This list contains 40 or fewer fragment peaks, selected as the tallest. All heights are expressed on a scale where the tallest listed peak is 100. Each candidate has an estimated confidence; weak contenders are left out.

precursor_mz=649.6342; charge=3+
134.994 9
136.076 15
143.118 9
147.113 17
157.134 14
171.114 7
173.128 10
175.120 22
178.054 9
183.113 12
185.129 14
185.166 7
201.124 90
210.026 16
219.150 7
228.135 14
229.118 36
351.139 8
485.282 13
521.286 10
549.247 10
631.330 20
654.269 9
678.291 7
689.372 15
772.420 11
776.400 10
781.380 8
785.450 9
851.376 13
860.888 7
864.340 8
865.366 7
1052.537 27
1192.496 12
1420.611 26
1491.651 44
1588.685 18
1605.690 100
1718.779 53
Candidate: DLLNALDRGDGEEGNC(cam)AK - 99%
Chemical formula: C77H127N25O32S | Error: +0.4 ppm | Matched intensity: 64% | Bond coverage: 10 of 17 | Protein: Ammonia transport outward protein 3 (ATO3, Q12359) | Residues: 61-78 | Taxon: Saccharomyces cerevisiae | Neutral mass: 1945.881 Da | Order not shown by the fragments: D1-L2, R8-E12, G14-C16
Marked peaks:
y1 147.113
y5 549.247
y6 678.291
y11 1192.496
y12++ 654.269
y13 1420.611
y14 1491.651
y15 1605.690
y16 1718.779
b2 229.118
b16++ 865.366
y15-NH3 1588.685
y16-NH3++ 851.376
a2 201.124
AL-CO internal 157.134
AL internal 185.129
LN internal 228.135

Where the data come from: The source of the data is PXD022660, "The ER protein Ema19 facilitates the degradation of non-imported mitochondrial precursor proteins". The study's record names Chlamydomonas reinhardtii and Saccharomyces cerevisiae. Conditions of this sample: material: cell lysate; medium: full medium with 2% glucose; extract: GFP-Trap co-immunoprecipitation, on-bead tryptic digest. The peptides result from digestion with trypsin. The measurements were made on Q Exactive HF. These are deconvoluted peaks, so an ion of higher charge, the precursor included, can appear at its 1+ m/z.